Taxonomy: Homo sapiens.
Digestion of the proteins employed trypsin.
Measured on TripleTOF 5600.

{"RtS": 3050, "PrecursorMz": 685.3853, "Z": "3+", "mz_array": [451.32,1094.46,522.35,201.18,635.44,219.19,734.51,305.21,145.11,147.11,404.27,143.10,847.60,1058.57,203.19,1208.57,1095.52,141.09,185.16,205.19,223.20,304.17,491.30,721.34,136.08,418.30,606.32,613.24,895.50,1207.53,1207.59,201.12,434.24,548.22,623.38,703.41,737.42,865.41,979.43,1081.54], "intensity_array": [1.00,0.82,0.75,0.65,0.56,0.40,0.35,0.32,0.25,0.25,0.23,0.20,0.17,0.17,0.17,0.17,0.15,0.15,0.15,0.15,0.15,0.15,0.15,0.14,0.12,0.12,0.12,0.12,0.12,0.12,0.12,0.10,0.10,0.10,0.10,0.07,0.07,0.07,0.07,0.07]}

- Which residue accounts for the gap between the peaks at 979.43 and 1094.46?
  The gap is 115.03, which matches aspartate (D), residue mass 115.03.

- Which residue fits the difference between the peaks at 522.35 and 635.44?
  The observed gap, 113.09, agrees with the residue mass of leucine or isoleucine (L/I), 113.08.

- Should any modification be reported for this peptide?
  Yes. Present: an iTRAQ 8-plex tag on the N-terminus and an iTRAQ 8-plex tag on K13.

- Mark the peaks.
    451.32 y1
  522.35 y2
  635.44 y3
  734.51 y4
  847.60 y5
  491.30 b1
  606.32 b2
  721.34 b3
  865.41 b5
  979.43 b6
  1094.46 b7
  1207.53 b8
  305.21 cleaved tag

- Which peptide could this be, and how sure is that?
  [iTRAQ8plex]-WDDSGNDIIVLAK[iTRAQ8plex], confident, 99%

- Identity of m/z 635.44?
  The peak at m/z 635.44 belongs to y3, i.e. the last 3 residues (LAK), charge 1+.